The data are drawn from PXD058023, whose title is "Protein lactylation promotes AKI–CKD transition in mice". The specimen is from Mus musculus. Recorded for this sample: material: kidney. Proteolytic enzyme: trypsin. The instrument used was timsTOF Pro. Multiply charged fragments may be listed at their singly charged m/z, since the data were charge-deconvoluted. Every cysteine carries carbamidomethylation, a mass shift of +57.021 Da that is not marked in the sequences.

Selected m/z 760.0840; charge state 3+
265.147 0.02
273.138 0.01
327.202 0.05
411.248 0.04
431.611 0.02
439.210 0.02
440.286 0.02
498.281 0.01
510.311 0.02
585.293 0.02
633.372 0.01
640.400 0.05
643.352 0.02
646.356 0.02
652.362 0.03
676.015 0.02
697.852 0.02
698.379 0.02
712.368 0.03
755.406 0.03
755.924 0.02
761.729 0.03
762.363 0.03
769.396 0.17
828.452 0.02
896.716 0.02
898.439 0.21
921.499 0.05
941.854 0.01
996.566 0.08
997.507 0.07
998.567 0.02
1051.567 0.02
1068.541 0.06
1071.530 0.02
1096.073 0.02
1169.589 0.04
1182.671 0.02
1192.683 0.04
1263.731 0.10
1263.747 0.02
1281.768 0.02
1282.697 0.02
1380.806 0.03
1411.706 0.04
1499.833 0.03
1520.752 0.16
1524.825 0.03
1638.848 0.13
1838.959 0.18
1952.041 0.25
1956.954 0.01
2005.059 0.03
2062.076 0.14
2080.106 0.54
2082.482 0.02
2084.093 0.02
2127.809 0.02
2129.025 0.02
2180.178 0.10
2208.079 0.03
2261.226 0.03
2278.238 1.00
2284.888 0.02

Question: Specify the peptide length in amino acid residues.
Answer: 20 residues in total.

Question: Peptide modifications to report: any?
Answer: Yes, list lactylation on K5.

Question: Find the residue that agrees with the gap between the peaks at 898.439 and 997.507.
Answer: Observed 99.068, residue mass 99.068, matched to valine (V).

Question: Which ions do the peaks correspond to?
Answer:
  411.248 y3 +HVR
  510.311 y4 +V
  712.368 y6 +SD
  769.396 y7 +G
  898.439 y8 +E
  997.507 y9 +V
  1068.541 y10 +A
  1169.589 y11 +T
  585.293 y11++
  1411.706 y13 +EL
  1524.825 y14 +L
  1638.848 y15 +N
  1838.959 y16 +K(+72.02)
  1952.041 y17 +L
  2080.106 y18 +Q
  327.202 b3 +VVQ
  440.286 b4 +L
  640.400 b5 +K(+72.02)
  996.566 b8 +NLE
  1380.806 b12
  2005.059 b18
  697.852 y13-NH3++
  2062.076 y18-H2O
  1192.683 b10-H2O
  1263.731 b11-H2O
  2278.238 parent

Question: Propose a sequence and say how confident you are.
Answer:
1) VVQLK(+72.02)NLELTAVEGSDVHVR (probable)